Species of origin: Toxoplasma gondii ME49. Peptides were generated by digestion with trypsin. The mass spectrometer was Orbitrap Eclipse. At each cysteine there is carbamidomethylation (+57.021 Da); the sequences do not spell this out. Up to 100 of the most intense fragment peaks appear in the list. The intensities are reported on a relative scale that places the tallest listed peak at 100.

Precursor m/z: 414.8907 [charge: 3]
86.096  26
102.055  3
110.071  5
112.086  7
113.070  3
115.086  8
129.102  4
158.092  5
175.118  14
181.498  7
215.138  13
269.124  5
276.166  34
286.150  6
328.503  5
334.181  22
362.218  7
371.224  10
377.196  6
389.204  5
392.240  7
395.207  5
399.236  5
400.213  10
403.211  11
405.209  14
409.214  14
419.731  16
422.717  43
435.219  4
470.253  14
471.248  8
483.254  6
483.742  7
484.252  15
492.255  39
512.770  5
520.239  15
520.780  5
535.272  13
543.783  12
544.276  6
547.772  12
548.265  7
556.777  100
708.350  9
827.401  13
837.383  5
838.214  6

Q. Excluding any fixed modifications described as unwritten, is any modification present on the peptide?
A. No, nothing to report.

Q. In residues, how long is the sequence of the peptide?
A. 10 residues.

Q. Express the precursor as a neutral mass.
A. A neutral mass of 1241.650 Da follows from (m/z − 1.00728) × 3.

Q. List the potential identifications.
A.
1. LERPARDETR (prob. 0.99)

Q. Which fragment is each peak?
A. 556.78 = y9-NH3++; 422.72 = y7++; 492.26 = y8-NH3++; 276.17 = y2+; 86.10 = immonium L/I; 334.18 = y8+++; 419.73 = b7++; 484.25 = b8++; 520.24 = y4+; 175.12 = y1+; 405.21 = y3+; 409.21 = precursor-NH3+++; 827.40 = y7-NH3+; 215.14 = a2+; 112.09 = immonium R-NH3; 362.22 = b6++; 377.20 = y9+++; 286.15 = internal ER; 158.09 = y1-NH3+; 399.24 = b3+; 102.06 = immonium E